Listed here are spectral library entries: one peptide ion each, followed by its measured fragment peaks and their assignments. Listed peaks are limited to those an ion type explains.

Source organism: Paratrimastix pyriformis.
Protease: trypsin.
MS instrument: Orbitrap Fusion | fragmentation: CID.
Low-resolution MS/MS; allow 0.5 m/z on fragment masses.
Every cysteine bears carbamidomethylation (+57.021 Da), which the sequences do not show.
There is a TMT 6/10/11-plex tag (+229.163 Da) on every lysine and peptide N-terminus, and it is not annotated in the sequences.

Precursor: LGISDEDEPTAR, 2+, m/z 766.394
(315.35 4%) <a1>
(343.28 12%) <b1>
(400.31 12%) <b2>
(401.18 4%) <b2 isotope>
(426.28 4%) <y4-H2O>
(427.18 8%) <y4-NH3>
(444.25 62%) <y4>
(513.47 15%) <b3>
(514.53 7%) <b3 isotope>
(555.30 17%) <y5-H2O>
(573.25 100%) <y5>
(600.35 5%) <b4>
(601.21 2%) <b4 isotope>
(715.42 43%) <b5>
(800.32 3%) <y7-NH3>
(817.32 27%) <y7>
(844.49 8%) <b6>
(959.51 84%) <b7>
(1019.43 8%) <y9>
(1088.59 30%) <b8>
(1189.65 9%) <y11>
(1286.64 2%) <b10>
Assignment confidence: 99%